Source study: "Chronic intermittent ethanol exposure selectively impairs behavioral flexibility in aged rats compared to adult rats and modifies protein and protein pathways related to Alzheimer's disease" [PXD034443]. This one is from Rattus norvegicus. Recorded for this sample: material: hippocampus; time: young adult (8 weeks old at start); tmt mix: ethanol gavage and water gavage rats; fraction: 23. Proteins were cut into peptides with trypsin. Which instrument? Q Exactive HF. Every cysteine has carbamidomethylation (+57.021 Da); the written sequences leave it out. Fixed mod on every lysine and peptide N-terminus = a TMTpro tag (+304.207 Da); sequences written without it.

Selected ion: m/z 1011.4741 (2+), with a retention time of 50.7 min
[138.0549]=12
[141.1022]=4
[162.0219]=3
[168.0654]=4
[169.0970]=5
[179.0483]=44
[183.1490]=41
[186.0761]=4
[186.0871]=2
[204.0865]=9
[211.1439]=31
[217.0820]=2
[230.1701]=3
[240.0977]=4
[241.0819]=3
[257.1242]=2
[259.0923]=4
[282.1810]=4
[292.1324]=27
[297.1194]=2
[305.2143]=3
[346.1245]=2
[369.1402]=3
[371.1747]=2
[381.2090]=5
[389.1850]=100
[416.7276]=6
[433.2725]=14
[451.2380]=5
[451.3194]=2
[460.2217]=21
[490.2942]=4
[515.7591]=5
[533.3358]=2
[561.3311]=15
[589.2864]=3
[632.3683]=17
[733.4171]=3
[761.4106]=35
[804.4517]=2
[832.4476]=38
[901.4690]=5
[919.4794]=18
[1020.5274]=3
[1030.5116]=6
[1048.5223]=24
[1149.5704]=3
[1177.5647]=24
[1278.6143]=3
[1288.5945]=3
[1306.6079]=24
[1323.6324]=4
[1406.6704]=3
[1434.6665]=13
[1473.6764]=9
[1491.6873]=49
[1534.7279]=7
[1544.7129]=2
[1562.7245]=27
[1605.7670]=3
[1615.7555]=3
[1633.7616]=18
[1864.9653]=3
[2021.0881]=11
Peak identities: 141.1022 int. AP-CO | 169.0970 int. AP | 179.0483 y_1 | 183.1490 int. PL-CO | 186.0871 int. QG | 211.1439 int. PL | 217.0820 int. SE | 241.0819 int. EE-H2O | 257.1242 int. QGA | 259.0923 int. EE | 282.1810 int. APL | 292.1324 y_2 | 305.2143 tag ion | 346.1245 int. SEE | 371.1747 y_3-H2O | 389.1850 y_3 | 433.2725 b_1 | 460.2217 y_4 | 490.2942 b_2 | 533.3358 a_3 | 561.3311 b_3 | 632.3683 b_4 | 733.4171 a_5 | 761.4106 b_5 | 804.4517 a_6 | 832.4476 b_6 | 901.4690 b_7-H2O | 919.4794 b_7 | 1020.5274 a_8 | 1030.5116 b_8-H2O | 1048.5223 b_8 | 1149.5704 a_9 | 1177.5647 b_9 | 1278.6143 a_10 | 1288.5945 b_10-H2O | 1306.6079 b_10 | 1406.6704 a_11 | 1434.6665 b_11 | 1473.6764 b_12-H2O | 1491.6873 b_12 | 1534.7279 a_13 | 1544.7129 b_13-H2O | 1562.7245 b_13 | 1605.7670 a_14 | 1615.7555 b_14-H2O | 1633.7616 b_14
Suggested sequence: QGAAEASEEEQGAAPLC - 99%
Formula: C76[13C]7H133N21[15N]2O33S; Theoretical neutral mass: 2020.9332 Da; Share of listed intensity explained: 89%; Cleavages seen: 16 of 16; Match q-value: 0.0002; Protein match: Echinoderm microtubule-associated protein-like 4 (Eml4, A0A0G2K2Z0); Residues: 963-979; Protein's organism: Rattus norvegicus; Stretches of unproven order: none